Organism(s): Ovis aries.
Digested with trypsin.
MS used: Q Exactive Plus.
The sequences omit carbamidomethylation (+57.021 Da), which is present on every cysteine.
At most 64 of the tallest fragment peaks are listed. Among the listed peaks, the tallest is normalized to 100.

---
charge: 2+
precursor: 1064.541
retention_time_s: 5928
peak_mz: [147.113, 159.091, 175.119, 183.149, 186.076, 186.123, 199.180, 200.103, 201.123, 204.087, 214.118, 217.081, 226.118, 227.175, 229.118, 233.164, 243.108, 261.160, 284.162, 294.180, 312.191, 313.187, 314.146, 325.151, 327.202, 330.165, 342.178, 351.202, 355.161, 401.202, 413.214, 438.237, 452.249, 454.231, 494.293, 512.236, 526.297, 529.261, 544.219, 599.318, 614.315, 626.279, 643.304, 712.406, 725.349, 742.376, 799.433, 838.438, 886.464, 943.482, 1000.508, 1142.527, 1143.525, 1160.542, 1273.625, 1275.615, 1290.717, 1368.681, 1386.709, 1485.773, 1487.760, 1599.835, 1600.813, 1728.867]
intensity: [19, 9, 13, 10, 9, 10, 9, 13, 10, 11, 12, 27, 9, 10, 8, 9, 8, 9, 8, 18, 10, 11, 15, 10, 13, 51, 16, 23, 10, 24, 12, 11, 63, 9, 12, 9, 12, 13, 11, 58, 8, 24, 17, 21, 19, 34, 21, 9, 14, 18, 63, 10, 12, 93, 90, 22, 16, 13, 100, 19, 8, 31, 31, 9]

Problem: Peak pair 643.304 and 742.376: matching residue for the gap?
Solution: Spacing 99.072 -> valine (V), residue mass 99.068.

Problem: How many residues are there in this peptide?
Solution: It has 20 residues.

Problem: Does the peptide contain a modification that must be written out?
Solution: None.

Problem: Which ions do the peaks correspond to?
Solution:
147.113: y1 +K
294.180: y2 +F
351.202: y3 +G
452.249: y4 +T
599.318: y5 +F
712.406: y6 +L
799.433: y7 +S
886.464: y8 +S
943.482: y9 +G
1000.508: y10 +G
1160.542: y11 +C
1273.625: y12 +L
1386.709: y13 +L
1485.773: y14 +V
217.081: b2 +TD
330.165: b3 +L
401.202: b4 +A
529.261: b5 +Q
643.304: b6 +N
742.376: b7 +V
1142.527: y11-H2O
512.236: b5-NH3
626.279: b6-NH3
725.349: b7-NH3
186.123: internal NV-CO
199.180: internal LL-CO
200.103: internal AQ
201.123: internal SL
214.118: internal NV
227.175: internal LL
229.118: internal DL
233.164: internal LF-CO
243.108: internal QN
261.160: internal LF
313.187: internal LAQ
314.146: internal AQN
327.202: internal NVL
342.178: internal QNV
413.214: internal AQNV
1143.525: y11-H2O isotope

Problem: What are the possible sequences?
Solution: TDLAQNVLLCGGSSLFTGFK (0.99)

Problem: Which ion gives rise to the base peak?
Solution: The annotation at m/z 1386.709 is y13, which stands for the last 13 residues (LLCGGSSLFTGFK), charge 1+.

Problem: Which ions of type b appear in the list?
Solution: b2, b3, b4, b5, b6 and b7.

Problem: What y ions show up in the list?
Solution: y1, y2, y3, y4, y5, y6, y7, y8, y9, y10, y11, y12, y13 and y14.